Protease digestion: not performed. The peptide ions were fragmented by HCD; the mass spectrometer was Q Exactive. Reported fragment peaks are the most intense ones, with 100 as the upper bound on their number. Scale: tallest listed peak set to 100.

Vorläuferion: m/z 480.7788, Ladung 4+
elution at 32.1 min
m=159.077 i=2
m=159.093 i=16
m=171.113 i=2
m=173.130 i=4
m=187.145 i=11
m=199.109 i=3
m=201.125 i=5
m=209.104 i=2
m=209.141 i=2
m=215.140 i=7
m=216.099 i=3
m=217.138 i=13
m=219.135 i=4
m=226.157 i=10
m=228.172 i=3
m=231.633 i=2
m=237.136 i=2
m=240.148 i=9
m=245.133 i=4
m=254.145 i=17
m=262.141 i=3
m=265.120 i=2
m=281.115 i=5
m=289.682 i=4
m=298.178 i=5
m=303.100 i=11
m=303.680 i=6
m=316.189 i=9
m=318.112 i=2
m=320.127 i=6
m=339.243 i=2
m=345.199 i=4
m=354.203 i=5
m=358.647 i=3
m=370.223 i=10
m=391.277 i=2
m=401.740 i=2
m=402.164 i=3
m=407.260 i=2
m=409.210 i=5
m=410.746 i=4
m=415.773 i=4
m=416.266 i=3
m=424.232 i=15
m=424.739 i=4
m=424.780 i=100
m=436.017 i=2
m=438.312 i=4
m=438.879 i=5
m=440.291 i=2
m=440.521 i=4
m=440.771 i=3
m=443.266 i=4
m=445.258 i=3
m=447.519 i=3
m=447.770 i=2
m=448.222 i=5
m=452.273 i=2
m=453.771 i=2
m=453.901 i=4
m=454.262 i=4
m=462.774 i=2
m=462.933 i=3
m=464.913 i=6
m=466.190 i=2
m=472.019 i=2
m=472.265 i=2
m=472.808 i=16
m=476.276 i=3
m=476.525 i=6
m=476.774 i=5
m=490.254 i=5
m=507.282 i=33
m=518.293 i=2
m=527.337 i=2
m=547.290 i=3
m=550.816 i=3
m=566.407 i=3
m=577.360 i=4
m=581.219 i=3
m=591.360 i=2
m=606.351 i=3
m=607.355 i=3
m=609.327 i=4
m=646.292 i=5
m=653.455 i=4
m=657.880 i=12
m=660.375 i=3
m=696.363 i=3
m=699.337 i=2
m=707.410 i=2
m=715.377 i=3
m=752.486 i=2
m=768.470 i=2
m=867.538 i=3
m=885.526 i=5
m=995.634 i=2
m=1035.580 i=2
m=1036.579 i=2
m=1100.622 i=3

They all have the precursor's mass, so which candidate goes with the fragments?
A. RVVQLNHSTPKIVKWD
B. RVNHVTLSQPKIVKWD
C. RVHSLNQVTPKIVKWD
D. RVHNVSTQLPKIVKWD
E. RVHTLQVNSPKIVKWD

Selected: B, RVNHVTLSQPKIVKWD. b and y ions matched: 8 for A, 21 for B, 10 for C, 14 for D and 9 for E.

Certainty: 99%
Ion assignments: 159.093 = W immonium | 216.099 = y3-NH3²⁺ | 254.145 = b4²⁺ | 303.680 = b5²⁺ | 320.127 = y2 | 339.243 = int(PKI) | 345.199 = b6-H2O²⁺ | 354.203 = b6²⁺ | 370.223 = b3 | 401.740 = b7-H2O²⁺ | 410.746 = b7²⁺ | 438.312 = int(PKIV) | 443.266 = y7²⁺ | 445.258 = b8-H2O²⁺ | 448.222 = y3 | 454.262 = b8²⁺ | 476.276 = parent-H2O⁴⁺ | 476.525 = parent-NH3⁴⁺ | 476.774 = parent-NH3⁴⁺ M+1 | 490.254 = b4-NH3 | 507.282 = b4 | 518.293 = b9²⁺ | 527.337 = int(IVKW) | 547.290 = y4 | 550.816 = y9²⁺ | 566.407 = int(PKIVK) | 606.351 = b5 | 607.355 = y10²⁺ | 657.880 = y11²⁺ | 660.375 = y5 | 707.410 = y12²⁺ | 752.486 = int(PKIVKW) | 885.526 = y7 | 1035.580 = b9 | 1036.579 = b9 M+1 | 1100.622 = y9